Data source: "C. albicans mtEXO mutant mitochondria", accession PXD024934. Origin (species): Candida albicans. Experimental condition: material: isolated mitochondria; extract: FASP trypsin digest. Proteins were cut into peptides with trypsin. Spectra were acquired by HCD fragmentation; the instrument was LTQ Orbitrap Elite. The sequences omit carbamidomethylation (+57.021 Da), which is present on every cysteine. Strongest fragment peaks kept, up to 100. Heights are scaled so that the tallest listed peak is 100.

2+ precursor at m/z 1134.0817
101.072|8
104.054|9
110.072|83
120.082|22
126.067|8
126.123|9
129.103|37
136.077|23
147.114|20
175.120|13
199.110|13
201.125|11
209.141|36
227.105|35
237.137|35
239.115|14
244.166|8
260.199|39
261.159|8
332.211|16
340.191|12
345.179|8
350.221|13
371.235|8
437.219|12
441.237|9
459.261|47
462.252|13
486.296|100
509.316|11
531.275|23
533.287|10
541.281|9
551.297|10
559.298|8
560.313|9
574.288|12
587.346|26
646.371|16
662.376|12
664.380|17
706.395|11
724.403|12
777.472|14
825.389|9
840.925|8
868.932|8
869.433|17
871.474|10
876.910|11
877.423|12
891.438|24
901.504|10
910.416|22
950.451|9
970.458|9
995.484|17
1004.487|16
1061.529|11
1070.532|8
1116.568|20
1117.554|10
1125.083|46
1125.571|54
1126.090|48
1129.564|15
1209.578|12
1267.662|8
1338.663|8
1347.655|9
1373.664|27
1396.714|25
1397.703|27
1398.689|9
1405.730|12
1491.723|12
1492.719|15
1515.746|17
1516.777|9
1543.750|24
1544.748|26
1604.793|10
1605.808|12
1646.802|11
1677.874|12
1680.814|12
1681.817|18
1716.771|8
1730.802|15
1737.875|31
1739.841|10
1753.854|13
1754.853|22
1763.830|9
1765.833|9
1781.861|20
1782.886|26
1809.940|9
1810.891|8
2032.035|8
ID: YPNRPISYYLEFHTPELK
Est. probability: 90%
Mods: none | Elemental formula: C108H155N25O29 | Cleavages seen: 8 of 17 | From protein: Sphingolipid C9-methyltransferase (MTS1, Q5APD4) | Protein positions: 107-124 | Residues whose order the peaks leave open: Y1-R4, P5-L10, P15-E16
Ion assignments: immonium H at 110.072, immonium F at 120.082, y1-H2O at 129.103, immonium Y at 136.077, y1 at 147.114, y2 at 260.199, int. PEL at 340.191, y3-H2O at 371.235, int. TPEL at 441.237, y4 at 486.296, b4 at 531.275, y5 at 587.346, y6-H2O at 706.395, y6 at 724.403, b13(2+) at 840.925, y14(2+) at 868.932, y7 at 871.474, b14(2+) at 891.438, b16-H2O(2+) at 995.484, b16(2+) at 1004.487, precursor-H2O(2+) at 1125.083, precursor-NH3(2+) at 1125.571, b10 at 1267.662, b11 at 1396.714, b12 at 1543.750, b12 M+1 at 1544.748, b13 at 1680.814, b13 M+1 at 1681.817, b14-H2O at 1763.830, b14 at 1781.861